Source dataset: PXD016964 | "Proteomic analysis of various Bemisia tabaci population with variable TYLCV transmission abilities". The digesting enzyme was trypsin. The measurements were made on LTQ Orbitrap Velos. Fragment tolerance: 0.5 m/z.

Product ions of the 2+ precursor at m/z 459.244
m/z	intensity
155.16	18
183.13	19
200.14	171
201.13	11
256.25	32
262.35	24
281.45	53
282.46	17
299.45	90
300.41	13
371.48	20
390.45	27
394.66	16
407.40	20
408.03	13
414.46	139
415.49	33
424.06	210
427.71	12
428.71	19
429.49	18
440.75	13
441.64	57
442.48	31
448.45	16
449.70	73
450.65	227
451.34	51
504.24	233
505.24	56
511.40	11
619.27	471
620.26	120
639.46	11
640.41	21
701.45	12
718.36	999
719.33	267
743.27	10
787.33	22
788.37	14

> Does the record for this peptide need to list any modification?
No, nothing to report.

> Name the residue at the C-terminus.
Arginine, R.

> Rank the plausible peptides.
AKVDNQSR
Chance of being right: 99%

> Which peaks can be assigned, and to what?
718.36	y6
619.27	y5
719.33	y6 M+1
504.24	y4
450.65	parent-H2O(2+)
424.06	y7(2+)
200.14	b2
414.46	b4
620.26	y5 M+1
299.45	b3
505.24	y4 M+1
281.45	b3-H2O
415.49	b4 M+1
390.45	y3
262.35	y2

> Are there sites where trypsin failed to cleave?
1 found, after K2.

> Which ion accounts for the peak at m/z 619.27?
Peak m/z 619.27 -> y5: the last 5 residues (DNQSR), charge 1+.

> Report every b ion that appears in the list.
b2, b3 and b4.

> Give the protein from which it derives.
Voltage-dependent anion-selective channel (BEMITA_LOCUS10829, A0A9P0G139), residues 242 to 249.